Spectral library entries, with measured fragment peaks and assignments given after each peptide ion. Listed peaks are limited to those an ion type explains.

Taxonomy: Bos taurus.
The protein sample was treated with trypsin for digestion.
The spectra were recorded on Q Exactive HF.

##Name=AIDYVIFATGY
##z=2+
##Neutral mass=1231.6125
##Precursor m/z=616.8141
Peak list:
86.097 999 "immonium L/I"
120.081 247 "immonium F"
136.076 355 "immonium Y"
157.134 328 "a2"
159.076 115 "int(TG)"
173.092 57 "int(AT)"
182.081 324 "y1"
185.129 150 "b2"
201.123 117 "int(ID-CO)"
219.113 88 "int(FA)"
229.117 64 "int(ID)"
235.143 36 "int(YV-CO)"
239.103 337 "y2"
251.104 43 "int(DY-CO)"
261.160 69 "int(IF)"
263.139 107 "int(YV)"
279.099 91 "int(DY)"
300.156 142 "b3"
302.151 43 "int(FAT-H2O)"
320.163 52 "int(FAT)"
322.141 39 "y3-H2O"
340.149 173 "y3"
378.167 179 "int(DYV)"
393.177 52 "y4-H2O"
411.188 37 "y4"
435.223 82 "a4"
463.216 99 "b4"
491.252 68 "int(IDYV)"
534.296 51 "a5"
540.243 66 "y5-H2O"
562.291 127 "b5"
//
Est. probability: 0.99